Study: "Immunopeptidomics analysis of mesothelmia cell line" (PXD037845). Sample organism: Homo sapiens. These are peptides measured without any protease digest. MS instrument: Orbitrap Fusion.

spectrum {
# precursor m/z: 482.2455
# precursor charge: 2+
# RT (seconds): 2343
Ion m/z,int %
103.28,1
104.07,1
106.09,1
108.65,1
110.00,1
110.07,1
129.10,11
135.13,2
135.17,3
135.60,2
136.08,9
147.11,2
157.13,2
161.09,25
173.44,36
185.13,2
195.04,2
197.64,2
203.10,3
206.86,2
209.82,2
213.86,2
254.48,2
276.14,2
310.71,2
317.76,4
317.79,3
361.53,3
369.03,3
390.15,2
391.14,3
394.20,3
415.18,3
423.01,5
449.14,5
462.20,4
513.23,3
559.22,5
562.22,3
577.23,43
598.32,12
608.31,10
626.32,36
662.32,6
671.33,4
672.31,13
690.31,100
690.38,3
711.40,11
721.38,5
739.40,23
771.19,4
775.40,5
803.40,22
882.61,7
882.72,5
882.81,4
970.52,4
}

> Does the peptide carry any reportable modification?
Yes, the peptide bears oxidation on M2.

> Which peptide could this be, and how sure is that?
KM(ox)ADDLLAA (prob. 0.99)

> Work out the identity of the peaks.
mz,ion
161.09,y2
276.14,b2
462.20,b4
577.23,b5
690.31,b6
803.40,b7
513.23,b5-CH4SO
559.22,b5-H2O
626.32,b6-CH4SO
672.31,b6-H2O
739.40,b7-CH4SO
662.32,a6
775.40,a7
157.13,int LA-CO
185.13,int LA
415.18,int ADDL
449.14,int M(ox)ADD

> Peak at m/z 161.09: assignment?
At m/z 161.09 the ion is y2, which denotes the last 2 residues (AA), charge 1+.

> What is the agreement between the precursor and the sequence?
theoretical_mz=482.2444; error=+2.2 ppm.